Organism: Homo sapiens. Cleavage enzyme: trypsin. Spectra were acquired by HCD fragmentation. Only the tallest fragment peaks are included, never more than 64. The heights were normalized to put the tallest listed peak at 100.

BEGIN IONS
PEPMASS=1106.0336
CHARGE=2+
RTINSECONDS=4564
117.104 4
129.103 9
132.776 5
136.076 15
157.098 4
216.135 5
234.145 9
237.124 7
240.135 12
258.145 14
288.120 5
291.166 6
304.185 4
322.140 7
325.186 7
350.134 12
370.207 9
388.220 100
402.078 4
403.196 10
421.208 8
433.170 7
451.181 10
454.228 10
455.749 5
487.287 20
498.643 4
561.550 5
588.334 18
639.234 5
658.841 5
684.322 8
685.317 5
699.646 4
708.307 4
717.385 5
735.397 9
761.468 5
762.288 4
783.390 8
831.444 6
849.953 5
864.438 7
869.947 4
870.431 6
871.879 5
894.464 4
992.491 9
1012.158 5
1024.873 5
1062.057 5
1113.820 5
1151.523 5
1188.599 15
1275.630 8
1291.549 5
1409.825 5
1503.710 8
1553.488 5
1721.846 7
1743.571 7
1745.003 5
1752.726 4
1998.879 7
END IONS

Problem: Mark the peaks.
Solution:
234.15 y2+ +SK
291.17 y3+ +G
388.22 y4+ +P
487.29 y5+ +V
588.33 y6+ +T
735.40 y7+ +F
864.44 y8+ +E
992.49 y9+ +Q
157.10 b1+ +[Carbamyl]-I
258.15 b2+ +T
421.21 b3+ +Y
708.31 b6+ +GET
216.14 y2-H2O+
370.21 y4-H2O+
717.39 y7-H2O+
240.14 b2-H2O+
403.20 b3-H2O+
129.10 a1+
288.12 internal-GET
322.14 internal-TYG
325.19 internal-PVQ
350.13 internal-YGE
451.18 internal-TYGE
454.23 internal-PVQE
136.08 immonium Y

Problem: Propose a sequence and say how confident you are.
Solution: {"[Carbamyl]-ITYGETGGNSPVQEFTVPGSK": "almost certain"}

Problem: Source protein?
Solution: Fibronectin (FN1, P02751), residues 1571 to 1591.